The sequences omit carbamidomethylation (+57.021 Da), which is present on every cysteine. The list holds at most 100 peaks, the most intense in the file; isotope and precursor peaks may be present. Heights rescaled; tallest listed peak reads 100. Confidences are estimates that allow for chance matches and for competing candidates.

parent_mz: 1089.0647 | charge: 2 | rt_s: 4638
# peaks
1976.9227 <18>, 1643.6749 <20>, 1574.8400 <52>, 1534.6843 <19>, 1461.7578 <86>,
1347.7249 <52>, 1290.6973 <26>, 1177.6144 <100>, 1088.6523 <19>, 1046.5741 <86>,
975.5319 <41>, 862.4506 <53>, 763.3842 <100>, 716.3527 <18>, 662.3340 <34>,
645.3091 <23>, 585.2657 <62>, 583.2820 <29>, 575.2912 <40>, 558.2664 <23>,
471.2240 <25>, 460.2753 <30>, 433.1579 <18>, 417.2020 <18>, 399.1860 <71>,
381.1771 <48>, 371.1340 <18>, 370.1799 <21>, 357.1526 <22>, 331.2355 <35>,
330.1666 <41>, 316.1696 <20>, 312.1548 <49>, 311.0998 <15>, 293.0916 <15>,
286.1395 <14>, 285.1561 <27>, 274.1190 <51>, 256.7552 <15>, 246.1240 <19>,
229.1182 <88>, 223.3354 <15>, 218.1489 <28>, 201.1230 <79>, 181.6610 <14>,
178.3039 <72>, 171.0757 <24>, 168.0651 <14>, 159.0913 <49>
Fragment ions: y2 +AK = 218.15 | y3 +L = 331.24 | y4 +E = 460.28 | y6 +SD = 662.33 | y7 +T = 763.38 | y8 +V = 862.45 | y9 +L = 975.53 | y10 +A = 1046.57 | y11 +M = 1177.61 | y12 +I = 1290.70 | y13 +G = 1347.72 | y14 +N = 1461.76 | y15 +I = 1574.84 | b2 +DL = 229.12 | b3 +T = 330.17 | b4 +S = 417.20 | b6 +WI = 716.35 | y6-NH3 = 645.31 | b3-H2O = 312.15 | b4-H2O = 399.19 | b5-H2O = 585.27 | a2 = 201.12 | int SW-CO = 246.12 | int SW = 274.12 | int ING = 285.16 | int IMA = 316.17 | int TSDE = 433.16 | W immonium = 159.09
Interpretation: DLTSWINGIMALVTSDELAK
Probability correct: 0.99
Mods: none; Molecular formula: C96H157N23O32S; Error: +2.9 ppm; Intensity explained: 73%; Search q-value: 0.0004; Precursor neutral mass: 2176.115 Da; Residues the ladder does not order: D1-L2, S15-D16, A19-K20

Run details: The sample: organism: Meandrina meandrites; material: coral nubbin (tissue with skeleton). The protease here was trypsin. Acquired on Orbitrap Fusion Lumos.